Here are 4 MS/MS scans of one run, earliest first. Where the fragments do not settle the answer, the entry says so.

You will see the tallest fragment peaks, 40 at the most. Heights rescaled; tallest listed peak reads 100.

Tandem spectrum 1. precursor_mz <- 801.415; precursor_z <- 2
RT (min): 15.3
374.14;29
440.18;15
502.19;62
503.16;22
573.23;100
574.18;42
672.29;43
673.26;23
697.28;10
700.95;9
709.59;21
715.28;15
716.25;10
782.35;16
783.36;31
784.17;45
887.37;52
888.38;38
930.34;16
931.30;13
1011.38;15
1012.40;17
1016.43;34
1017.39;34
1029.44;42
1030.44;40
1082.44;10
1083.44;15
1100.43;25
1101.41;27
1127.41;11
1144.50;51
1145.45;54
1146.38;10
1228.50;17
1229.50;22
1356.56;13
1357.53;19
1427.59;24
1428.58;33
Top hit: no reliable match
Measured neutral mass: 1600.815 Da

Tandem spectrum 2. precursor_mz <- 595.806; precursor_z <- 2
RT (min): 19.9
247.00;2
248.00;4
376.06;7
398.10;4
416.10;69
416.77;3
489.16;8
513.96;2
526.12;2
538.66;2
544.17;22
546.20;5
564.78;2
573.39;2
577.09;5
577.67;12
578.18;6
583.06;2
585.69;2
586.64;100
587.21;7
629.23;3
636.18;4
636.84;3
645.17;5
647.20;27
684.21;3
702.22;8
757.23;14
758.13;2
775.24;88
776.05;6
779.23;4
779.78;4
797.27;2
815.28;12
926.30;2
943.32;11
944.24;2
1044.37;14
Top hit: not identified
Measured neutral mass: 1189.597 Da

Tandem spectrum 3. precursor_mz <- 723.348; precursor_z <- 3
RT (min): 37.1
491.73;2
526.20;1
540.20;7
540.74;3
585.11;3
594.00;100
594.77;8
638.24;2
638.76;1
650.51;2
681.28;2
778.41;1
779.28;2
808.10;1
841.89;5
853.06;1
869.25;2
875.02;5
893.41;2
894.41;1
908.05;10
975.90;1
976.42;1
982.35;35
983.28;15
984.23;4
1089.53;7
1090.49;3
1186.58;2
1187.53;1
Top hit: unknown
Measured neutral mass: 2167.022 Da

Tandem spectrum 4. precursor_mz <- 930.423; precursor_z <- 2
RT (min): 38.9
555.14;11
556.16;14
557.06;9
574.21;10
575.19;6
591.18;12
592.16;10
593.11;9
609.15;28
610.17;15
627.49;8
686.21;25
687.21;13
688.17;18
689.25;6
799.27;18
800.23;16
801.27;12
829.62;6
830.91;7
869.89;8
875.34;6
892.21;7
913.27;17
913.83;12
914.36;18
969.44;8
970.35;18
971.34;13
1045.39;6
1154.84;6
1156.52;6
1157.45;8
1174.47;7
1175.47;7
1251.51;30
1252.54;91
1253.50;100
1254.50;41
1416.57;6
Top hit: TTENYPNAGLIMNYCR - 90%
Elemental formula: C79H122N22O26S2 | Species: Homo sapiens | Measured neutral mass: 1858.831 Da
Annotated peaks: y4 (555.14), b5-18 (591.18), b5 (609.15), b5 iso1 (610.17), y5 (686.21), y5 iso1 (687.21), b6-18 (688.17), y6 (799.27), y14^2 (829.62), y8 (969.44), b11-18 (1156.52), b11-17 (1157.45), b11 (1174.47), y11 (1251.51)

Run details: Sampled organism(s): Homo sapiens. Enzyme: trypsin. The data come from LTQ Orbitrap Velos. Fragments were measured at unit resolution, so match them within 0.5 m/z.